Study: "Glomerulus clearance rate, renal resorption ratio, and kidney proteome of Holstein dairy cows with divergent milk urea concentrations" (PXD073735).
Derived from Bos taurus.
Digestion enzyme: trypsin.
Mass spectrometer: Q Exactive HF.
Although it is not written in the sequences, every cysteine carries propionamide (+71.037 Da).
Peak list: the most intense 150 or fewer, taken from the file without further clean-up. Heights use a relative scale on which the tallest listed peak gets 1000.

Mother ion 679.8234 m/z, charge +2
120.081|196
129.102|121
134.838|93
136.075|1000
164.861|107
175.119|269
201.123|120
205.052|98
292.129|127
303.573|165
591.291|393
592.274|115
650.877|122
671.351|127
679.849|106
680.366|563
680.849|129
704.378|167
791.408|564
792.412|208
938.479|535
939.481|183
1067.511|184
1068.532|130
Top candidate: AGYEFSLGMVER
Confidence: 99%
PTMs: none
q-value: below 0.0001
From protein: L-fucose mutarotase (FUOM, A0ABI0P3S4)
Location: 105-116
Residues whose order the peaks leave open: A1-Y3, G8-E11
Assigned peaks:
136.075: imm. Y
791.408: y7
938.479: y8
591.291: y5
175.119: y1
792.412: y7 M+1
120.081: imm. F
1067.511: y9
939.481: y8 M+1
704.378: y6
292.129: b3
201.123: SL internal